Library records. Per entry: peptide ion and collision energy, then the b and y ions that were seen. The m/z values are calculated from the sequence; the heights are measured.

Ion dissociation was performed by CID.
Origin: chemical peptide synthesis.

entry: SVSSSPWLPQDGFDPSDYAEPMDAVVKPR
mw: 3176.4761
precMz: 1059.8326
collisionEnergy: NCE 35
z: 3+
peak_mz: [506.784,571.305,669.441,688.356,837.911,844.420,895.425,968.959,997.470,1012.561,1167.539,1184.558,1224.081,1317.121,1365.647,1375.704,1409.163,1452.679,1453.663,1496.195,1503.675,1674.816]
intensity: [30,10,30,10,60,50,40,20,120,40,1000,20,110,40,460,20,40,20,10,60,20,40]
ion: ["y9^2+","y10^2+","y6","y12^2+","y15^2+","b8","y16^2+","y17^2+","y18^2+","y9","y21^2+","b11","y22^2+","y23^2+","y24^2+","y12","y25^2+","y26^2+","b27^2+","y27^2+","b14","y15"]

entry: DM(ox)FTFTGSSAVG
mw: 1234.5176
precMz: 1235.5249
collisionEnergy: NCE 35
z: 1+
peak_mz: [578.278,725.346,759.302,816.323,826.394,903.355,973.463,990.387,1061.424,1120.498,1160.493]
intensity: [45,34,34,23,23,80,34,68,295,23,1000]
ion: ["y7","y8","b6","b7","y9","b8","y10","b9","b10","y11","b11"]

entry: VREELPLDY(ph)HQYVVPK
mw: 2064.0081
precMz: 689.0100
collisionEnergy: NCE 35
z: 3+
peak_mz: [244.166,343.234,385.219,435.745,442.302,514.262,557.260,598.273,605.366,614.774,627.346,666.803,671.316,719.842,730.832,733.424,776.384,812.364,837.483,861.898,870.483,905.427,911.432,952.510,959.959,1113.513,1195.539,1228.540,1332.598]
intensity: [220,70,10,30,10,60,200,20,40,50,130,60,60,50,160,50,70,380,40,830,80,20,1000,230,10,10,50,10,20]
ion: ["y2","y3","b3","y7^2+","y4","b4","y8^2+","b9^2+","y5","y9^2+","b5","b10^2+","y10^2+","y11^2+","b11^2+","y6","y12^2+","b12^2+","b7","b13^2+","y7","y14^2+","b14^2+","b8","b15^2+","y8","b9","y9","b10"]

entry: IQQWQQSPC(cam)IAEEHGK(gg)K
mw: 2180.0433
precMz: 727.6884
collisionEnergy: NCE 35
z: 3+
peak_mz: [242.150,370.208,446.272,456.730,513.272,556.288,583.331,593.288,641.814,684.346,685.330,712.374,749.359,812.405,813.389,841.416,868.396,899.437,906.428,912.453,970.458,1017.976,1025.537,1034.487,1282.621]
intensity: [100,90,40,40,20,80,30,10,660,260,280,50,110,50,130,30,10,30,510,50,1000,20,40,10,20]
ion: ["b2","b3","y3","y7^2+","y8^2+","b4","y4","y9^2+","y10^2+","b5","y11^2+","y5","y12^2+","b6","y13^2+","y6","b14^2+","b7","y14^2+","y7","y15^2+","b16^2+","y8","y16^2+","y10"]

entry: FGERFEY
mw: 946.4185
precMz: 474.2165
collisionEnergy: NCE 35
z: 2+
peak_mz: [182.081,205.097,311.124,319.158,334.140,383.680,458.192,490.241,614.293,637.309,743.336,766.352,800.357]
intensity: [440,110,20,10,40,310,30,90,100,150,180,1000,230]
ion: ["y1","b2","y2","b5^2+","b3","b6^2+","y3","b4","y4","b5","y5","b6","y6"]